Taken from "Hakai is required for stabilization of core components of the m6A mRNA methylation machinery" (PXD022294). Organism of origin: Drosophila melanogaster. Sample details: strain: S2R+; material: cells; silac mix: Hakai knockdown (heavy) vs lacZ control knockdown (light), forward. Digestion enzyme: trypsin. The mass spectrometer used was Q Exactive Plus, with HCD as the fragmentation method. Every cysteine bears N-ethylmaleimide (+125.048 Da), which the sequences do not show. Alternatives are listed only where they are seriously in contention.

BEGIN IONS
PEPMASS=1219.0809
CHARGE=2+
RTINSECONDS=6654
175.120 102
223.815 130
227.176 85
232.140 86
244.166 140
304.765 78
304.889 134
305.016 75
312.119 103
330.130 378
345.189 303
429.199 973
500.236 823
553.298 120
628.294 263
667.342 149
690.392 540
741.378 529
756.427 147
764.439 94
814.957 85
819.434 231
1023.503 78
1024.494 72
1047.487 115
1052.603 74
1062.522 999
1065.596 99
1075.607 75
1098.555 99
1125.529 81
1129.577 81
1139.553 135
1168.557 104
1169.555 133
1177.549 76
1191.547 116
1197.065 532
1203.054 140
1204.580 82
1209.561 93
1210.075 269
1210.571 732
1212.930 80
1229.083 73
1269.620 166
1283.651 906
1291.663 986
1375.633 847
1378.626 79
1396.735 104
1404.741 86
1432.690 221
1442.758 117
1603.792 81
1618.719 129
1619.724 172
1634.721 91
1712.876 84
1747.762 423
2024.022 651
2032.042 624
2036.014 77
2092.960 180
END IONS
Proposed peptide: TSRPNTCVIYDNEEPFTIGR [very likely]
Modifications: only the fixed ones
Formula: C105H161N29O36S
Intensity explained: 31%
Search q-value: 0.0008
Protein match: transketolase (Tkt, Q9VHN7)
Observed mass: 2436.147 Da
Peak identities: y(1) = 175.120; y(2) = 232.140; b(3) = 345.189; y(6) = 690.392; y(7) = 819.434; y(9) = 1062.522; y(19)++ = 1168.557; y(10) = 1177.549; p-H2O++ = 1210.075; p-NH3++ = 1210.571; b(11) = 1375.633; b(13) = 1618.719; b(13) 13C = 1619.724; b(14) = 1747.762